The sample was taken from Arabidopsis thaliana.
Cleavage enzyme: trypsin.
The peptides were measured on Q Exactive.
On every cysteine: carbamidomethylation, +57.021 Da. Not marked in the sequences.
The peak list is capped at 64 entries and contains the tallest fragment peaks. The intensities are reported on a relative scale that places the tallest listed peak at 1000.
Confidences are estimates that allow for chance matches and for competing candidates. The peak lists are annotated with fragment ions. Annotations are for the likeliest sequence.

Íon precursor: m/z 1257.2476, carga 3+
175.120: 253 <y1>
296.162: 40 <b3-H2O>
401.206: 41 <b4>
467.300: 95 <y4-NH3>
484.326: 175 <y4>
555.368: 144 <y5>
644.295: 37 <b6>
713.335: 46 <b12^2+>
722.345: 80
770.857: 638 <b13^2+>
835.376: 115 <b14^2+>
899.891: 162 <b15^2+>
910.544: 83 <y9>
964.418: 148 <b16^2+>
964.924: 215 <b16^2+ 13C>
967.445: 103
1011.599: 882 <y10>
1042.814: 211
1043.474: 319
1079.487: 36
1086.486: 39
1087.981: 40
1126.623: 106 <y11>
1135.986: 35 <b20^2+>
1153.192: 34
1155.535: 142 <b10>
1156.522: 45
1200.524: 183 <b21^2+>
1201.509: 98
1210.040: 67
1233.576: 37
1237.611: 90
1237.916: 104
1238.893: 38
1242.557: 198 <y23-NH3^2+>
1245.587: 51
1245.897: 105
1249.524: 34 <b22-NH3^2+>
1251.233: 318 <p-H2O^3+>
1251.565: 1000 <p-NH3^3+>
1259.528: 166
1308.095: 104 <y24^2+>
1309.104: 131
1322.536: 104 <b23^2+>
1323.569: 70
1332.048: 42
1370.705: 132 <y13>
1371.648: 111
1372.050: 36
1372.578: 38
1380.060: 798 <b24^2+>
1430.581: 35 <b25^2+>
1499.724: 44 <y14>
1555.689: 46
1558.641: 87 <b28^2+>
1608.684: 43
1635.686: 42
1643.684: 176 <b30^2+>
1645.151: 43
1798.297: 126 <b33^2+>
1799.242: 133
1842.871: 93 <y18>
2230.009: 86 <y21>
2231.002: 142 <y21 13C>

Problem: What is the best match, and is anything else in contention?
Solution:
  [Acetyl]-ASISNEPERENRDEEETGANEDEDTGAQVAPIVR, probability 98%

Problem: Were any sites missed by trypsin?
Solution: 2, after R9 and R12.